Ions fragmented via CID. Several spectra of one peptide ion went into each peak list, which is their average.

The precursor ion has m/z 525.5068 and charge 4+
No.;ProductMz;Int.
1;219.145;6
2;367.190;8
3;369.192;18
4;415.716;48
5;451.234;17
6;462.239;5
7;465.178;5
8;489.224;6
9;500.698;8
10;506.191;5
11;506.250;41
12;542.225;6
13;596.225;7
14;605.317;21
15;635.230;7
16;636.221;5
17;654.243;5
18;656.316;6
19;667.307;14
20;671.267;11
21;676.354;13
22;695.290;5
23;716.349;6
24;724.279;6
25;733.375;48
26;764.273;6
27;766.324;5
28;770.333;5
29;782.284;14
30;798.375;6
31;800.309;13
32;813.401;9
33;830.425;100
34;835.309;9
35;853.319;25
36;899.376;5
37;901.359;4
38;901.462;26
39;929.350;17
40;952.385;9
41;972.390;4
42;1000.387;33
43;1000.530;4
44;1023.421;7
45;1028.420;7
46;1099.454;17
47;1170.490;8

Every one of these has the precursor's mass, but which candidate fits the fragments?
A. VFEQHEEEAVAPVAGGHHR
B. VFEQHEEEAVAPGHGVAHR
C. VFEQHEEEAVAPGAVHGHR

Candidate C. The matched b and y ions number 14 for A, 14 for B and 17 for C.

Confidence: firm, 99%
Interpreted peaks:
219.15  a2
367.19  y7²⁺
369.19  y3
415.72  y8²⁺
451.23  y9²⁺
462.24  int PGAVH
489.22  y4-NH3
506.25  y4
542.23  int FEQH
605.32  y5
656.32  y13-H2O²⁺
667.31  y18³⁺
676.35  y6
716.35  y7-NH3
733.38  y7
770.33  b6
798.38  y15²⁺
813.40  y8-NH3
830.43  y8
899.38  b7
901.46  y9
1000.53  y10
1028.42  b8
1099.45  b9